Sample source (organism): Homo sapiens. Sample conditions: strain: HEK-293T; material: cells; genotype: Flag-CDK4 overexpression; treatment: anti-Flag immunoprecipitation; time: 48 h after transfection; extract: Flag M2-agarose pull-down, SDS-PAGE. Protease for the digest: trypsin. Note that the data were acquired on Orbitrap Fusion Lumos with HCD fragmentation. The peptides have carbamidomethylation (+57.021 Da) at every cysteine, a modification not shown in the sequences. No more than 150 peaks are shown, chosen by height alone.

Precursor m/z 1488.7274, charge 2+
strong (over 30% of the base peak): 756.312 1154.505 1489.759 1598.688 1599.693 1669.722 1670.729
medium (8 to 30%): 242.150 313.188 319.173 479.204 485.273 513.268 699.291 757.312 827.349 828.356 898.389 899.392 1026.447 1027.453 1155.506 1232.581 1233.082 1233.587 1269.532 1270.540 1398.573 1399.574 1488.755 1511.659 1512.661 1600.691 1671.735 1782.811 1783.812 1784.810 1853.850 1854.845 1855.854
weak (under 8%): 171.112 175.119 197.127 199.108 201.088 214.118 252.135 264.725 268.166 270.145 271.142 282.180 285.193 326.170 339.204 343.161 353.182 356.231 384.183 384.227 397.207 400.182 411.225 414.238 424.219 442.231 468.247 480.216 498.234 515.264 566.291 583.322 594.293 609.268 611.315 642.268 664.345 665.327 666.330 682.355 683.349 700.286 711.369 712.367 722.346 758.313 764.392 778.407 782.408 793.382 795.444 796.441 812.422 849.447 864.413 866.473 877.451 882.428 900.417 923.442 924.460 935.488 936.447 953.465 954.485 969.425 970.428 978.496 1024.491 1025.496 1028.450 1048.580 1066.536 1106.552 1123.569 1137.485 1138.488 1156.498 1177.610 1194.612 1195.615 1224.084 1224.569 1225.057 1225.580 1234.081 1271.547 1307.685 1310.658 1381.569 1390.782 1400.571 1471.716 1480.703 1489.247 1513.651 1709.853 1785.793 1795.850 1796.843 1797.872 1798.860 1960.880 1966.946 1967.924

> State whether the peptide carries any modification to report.
No, there is none to report.

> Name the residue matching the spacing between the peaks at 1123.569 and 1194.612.
Delta = 71.043; match: alanine (A) (residue mass 71.037).

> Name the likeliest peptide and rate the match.
GLAAAEPTANGGLALASIEDQGAAAGGYCGSR
Confidence in the match: 90%

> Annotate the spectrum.
| m/z | ion |
|---|---|
| 171.112 | b(2) |
| 175.119 | y(1) |
| 199.108 | PT internal |
| 201.088 | AE internal |
| 214.118 | AAA internal |
| 242.150 | b(3) |
| 252.135 | PTA-H2O internal |
| 270.145 | PTA internal |
| 271.142 | GAAA internal |
| 285.193 | a(4) |
| 313.188 | b(4) |
| 319.173 | y(3) |
| 343.161 | AAAE internal |
| 356.231 | a(5) |
| 384.227 | b(5) |
| 479.204 | y(4) |
| 485.273 | a(6) |
| 498.234 | PTANGG internal |
| 513.268 | b(6) |
| 642.268 | y(5) |
| 699.291 | y(6) |
| 711.369 | b(8) |
| 712.367 | b(8)+i |
| 756.312 | y(7) |
| 757.312 | y(7)+i |
| 758.313 | y(7)+2i |
| 764.392 | b(9)-H2O |
| 782.408 | b(9) |
| 827.349 | y(8) |
| 828.356 | y(8)+i |
| 898.389 | y(9) |
| 899.392 | y(9)+i |
| 936.447 | b(11)-NH3 |
| 953.465 | b(11) |
| 969.425 | y(10) |
| 970.428 | y(10)+i |
| 1026.447 | y(11) |
| 1027.453 | y(11)+i |
| 1028.450 | y(11)+2i |
| 1106.552 | b(13)-NH3 |
| 1123.569 | b(13) |
| 1137.485 | y(12)-NH3 |
| 1138.488 | y(12)-NH3+i |
| 1154.505 | y(12) |
| 1155.506 | y(12)+i |
| 1194.612 | b(14) |
| 1195.615 | b(14)+i |
| 1232.581 | y(26)^2 |
| 1233.082 | y(26)^2+i |
| 1233.587 | y(26)^2+2i |
| 1234.081 | y(26)^2+3i |
| 1269.532 | y(13) |
| 1270.540 | y(13)+i |
| 1271.547 | y(13)+2i |
| 1398.573 | y(14) |
| 1399.574 | y(14)+i |
| 1400.571 | y(14)+2i |
| 1511.659 | y(15) |
| 1512.661 | y(15)+i |
| 1513.651 | y(15)+2i |
| 1598.688 | y(16) |
| 1599.693 | y(16)+i |
| 1600.691 | y(16)+2i |
| 1669.722 | y(17) |
| 1670.729 | y(17)+i |
| 1671.735 | y(17)+2i |
| 1782.811 | y(18) |
| 1783.812 | y(18)+i |
| 1784.810 | y(18)+2i |
| 1853.850 | y(19) |
| 1854.845 | y(19)+i |
| 1855.854 | y(19)+2i |
| 1966.946 | y(20) |

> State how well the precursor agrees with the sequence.
The m/z calculates to 1488.7094, so the error is +12.1 ppm.

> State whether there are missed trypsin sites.
None.